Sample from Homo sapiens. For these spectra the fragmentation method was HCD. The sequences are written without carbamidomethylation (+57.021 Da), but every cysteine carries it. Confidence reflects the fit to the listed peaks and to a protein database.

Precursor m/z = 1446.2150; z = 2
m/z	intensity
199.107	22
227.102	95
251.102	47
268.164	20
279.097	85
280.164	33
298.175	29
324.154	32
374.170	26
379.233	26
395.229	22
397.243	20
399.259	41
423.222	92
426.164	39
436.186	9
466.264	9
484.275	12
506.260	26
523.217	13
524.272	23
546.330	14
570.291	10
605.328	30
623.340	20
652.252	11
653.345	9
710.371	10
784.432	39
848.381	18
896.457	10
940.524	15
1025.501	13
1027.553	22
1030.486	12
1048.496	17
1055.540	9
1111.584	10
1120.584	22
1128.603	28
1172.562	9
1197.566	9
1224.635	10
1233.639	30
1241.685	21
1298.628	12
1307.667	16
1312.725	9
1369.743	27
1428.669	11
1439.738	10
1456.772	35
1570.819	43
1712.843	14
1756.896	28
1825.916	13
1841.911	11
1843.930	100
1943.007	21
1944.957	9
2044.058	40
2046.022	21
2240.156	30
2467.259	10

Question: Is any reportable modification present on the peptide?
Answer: The answer is no.

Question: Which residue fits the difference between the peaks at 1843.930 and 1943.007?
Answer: A gap of 99.077 fits valine (V), residue mass 99.068.

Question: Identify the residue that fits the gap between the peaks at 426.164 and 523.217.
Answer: Subtraction gives 97.053, which matches the residue mass of proline (P) (97.053).

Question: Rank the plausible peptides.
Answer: DYFPEPVTVSWNSGALTSGVHTFPAVL
Posterior probability: 0.99

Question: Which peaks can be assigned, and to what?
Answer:
m/z 399.259: y4
m/z 546.330: y5
m/z 784.432: y7
m/z 940.524: y9
m/z 1027.553: y10
m/z 1128.603: y11
m/z 1241.685: y12
m/z 1312.725: y13
m/z 1369.743: y14
m/z 1456.772: y15
m/z 1570.819: y16
m/z 1756.896: y17
m/z 1843.930: y18
m/z 1943.007: y19
m/z 2044.058: y20
m/z 2240.156: y22
m/z 1120.584: y22^2
m/z 1233.639: y24^2
m/z 279.097: b2
m/z 426.164: b3
m/z 523.217: b4
m/z 848.381: b7
m/z 1048.496: b9
m/z 1825.916: y18-H2O
m/z 1111.584: y22-H2O^2
m/z 1224.635: y24-H2O^2
m/z 1030.486: b9-H2O
m/z 251.102: a2
m/z 199.107: PE-CO internal
m/z 227.102: PE internal
m/z 268.164: PAV internal
m/z 280.164: PVT-H2O internal
m/z 298.175: PVT internal
m/z 324.154: PEP internal
m/z 374.170: FPE internal
m/z 397.243: PVTV internal
m/z 423.222: PEPV internal
m/z 484.275: PVTVS internal
m/z 524.272: PEPVT internal
m/z 623.340: PEPVTV internal

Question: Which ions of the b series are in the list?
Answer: b2, b3, b4, b7 and b9.

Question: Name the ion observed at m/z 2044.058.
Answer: m/z 2044.058 is labelled y20, which refers to the last 20 residues (TVSWNSGALTSGVHTFPAVL), charge 1+.